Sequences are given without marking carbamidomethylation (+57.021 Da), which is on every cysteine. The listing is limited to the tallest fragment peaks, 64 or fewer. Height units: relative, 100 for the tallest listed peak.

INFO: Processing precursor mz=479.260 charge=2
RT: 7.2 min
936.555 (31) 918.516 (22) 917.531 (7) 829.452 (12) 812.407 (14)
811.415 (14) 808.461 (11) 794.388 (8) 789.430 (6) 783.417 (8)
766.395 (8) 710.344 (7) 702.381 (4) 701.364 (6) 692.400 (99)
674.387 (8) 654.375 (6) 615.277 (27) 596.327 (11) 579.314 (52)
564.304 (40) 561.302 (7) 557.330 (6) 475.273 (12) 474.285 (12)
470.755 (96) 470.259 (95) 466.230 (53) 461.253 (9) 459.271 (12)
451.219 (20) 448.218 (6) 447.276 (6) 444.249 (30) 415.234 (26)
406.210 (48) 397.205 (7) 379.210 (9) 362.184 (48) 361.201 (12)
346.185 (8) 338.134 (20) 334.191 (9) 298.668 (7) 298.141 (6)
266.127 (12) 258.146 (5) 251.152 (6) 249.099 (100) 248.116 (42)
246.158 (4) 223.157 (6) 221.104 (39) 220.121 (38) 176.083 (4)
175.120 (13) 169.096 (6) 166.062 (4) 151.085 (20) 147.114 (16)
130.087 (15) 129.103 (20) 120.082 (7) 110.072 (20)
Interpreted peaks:
ion	m/z
y1	147.114
y2	298.141
y4	466.230
y5	579.314
y6	692.400
y7	829.452
y7(2+)	415.234
b2	266.127
b3	379.210
b7	811.415
b7(2+)	406.210
y1-18	129.103
y1-17	130.087
y4-18	448.218
y5-18	561.302
y6-18	674.387
b2-18	248.116
b2-17	249.099
b3-18	361.201
b3-17	362.184
b4-18	474.285
b4-17	475.273
b7-17	794.388
b7-18(2+)	397.205
a7	783.417
prec-18(2+)	470.259
prec-17(2+)	470.755
PA internal	169.096
HI-28 internal	223.157
HI internal	251.152
immonium H	110.072
Best match: QHILPAEK plus a sodium ion in place of a proton (+21.982 Da), site not determined (90%)
Protein match: Acyl-CoA dehydrogenase family member 11 (ACAD11, Q709F0)
Neutral mass: 956.505 Da

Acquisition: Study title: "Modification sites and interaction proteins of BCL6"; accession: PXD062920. Organism(s): Homo sapiens. Conditions of this sample: material: BCL6 immunocomplex gel band; extract: BCL6 immunoprecipitation, in-gel trypsin digest; treatment: bait: BCL6. Digestion protease: trypsin. MS instrument: Orbitrap Fusion Lumos | fragmentation: HCD.